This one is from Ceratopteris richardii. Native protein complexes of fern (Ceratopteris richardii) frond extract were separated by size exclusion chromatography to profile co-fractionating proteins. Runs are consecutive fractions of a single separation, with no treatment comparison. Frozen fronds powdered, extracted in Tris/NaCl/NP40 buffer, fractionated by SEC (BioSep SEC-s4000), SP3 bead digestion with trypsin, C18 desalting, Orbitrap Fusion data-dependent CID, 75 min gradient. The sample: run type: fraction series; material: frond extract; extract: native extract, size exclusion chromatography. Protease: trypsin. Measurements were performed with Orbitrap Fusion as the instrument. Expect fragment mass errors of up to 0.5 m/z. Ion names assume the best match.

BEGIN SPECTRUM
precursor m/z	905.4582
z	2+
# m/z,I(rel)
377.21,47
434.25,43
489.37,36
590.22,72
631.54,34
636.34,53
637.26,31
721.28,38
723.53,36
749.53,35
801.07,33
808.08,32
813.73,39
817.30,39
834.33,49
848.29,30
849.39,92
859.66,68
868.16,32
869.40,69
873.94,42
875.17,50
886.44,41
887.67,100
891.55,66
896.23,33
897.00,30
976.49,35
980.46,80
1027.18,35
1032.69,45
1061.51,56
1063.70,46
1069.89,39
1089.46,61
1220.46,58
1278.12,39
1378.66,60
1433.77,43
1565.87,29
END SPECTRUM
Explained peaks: 377.21 y3; 434.25 y4; 489.37 b4; 590.22 y6; 636.34 b5; 721.28 y7; 749.53 b6; 834.33 y8; 891.55 y9; 896.23 precursor-H2O++; 976.49 b9; 1061.51 y11; 1089.46 b10; 1220.46 b11; 1378.66 y14; 1433.77 b14
Assignment: (ac)-M(ox)EIGFLGLGIMGVGMAR
Conf.: near certain, 99%
Mods: acetylation on the N-terminus and oxidation on M1
Calculated mass: 1808.8987 Da
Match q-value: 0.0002
Protein match: Uncharacterized protein (KP509_38G018500, A0A8T2Q2X5)
Protein positions: 1-17
Protein's organism: Ceratopteris richardii
Stretches of unproven order: M1-I3, G7-L8, G12-V13, M15-R17